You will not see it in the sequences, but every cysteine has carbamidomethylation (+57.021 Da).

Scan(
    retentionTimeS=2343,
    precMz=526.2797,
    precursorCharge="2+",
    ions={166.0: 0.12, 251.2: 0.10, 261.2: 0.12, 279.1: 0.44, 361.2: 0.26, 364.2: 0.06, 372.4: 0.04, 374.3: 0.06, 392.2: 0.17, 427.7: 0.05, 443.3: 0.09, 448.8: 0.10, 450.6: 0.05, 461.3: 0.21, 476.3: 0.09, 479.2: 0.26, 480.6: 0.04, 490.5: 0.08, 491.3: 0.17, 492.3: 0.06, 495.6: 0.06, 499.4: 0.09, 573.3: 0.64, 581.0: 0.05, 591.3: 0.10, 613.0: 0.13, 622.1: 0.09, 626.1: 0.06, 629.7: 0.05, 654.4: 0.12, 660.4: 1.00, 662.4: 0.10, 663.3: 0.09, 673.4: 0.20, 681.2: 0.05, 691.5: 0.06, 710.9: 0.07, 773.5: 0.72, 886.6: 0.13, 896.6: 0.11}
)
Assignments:
361.2 y(3) +VSR
476.3 y(4) +D
573.3 y(5) +P
660.4 y(6) +S
773.5 y(7) +L
886.6 y(8) +L
166.0 b(1) +(fo)-H
279.1 b(2) +L
392.2 b(3) +L
479.2 b(4) +S
691.5 b(6) +PD
261.2 b(2)-H2O
374.3 b(3)-H2O
461.3 b(4)-H2O
673.4 b(6)-H2O
251.2 a(2)
364.2 a(3)
Sequences that fit:
  (fo)-HLLSPDVSR, 0.75

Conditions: Species listed for the study: Mus musculus and Rattus norvegicus. Sample conditions: material: brain membrane fraction; treatment: affinity purification with anti-RTN4R; method: Orbitrap Elite, CID top10. The proteins underwent trypsin digestion. Low-resolution MS/MS; allow 0.5 m/z on fragment masses.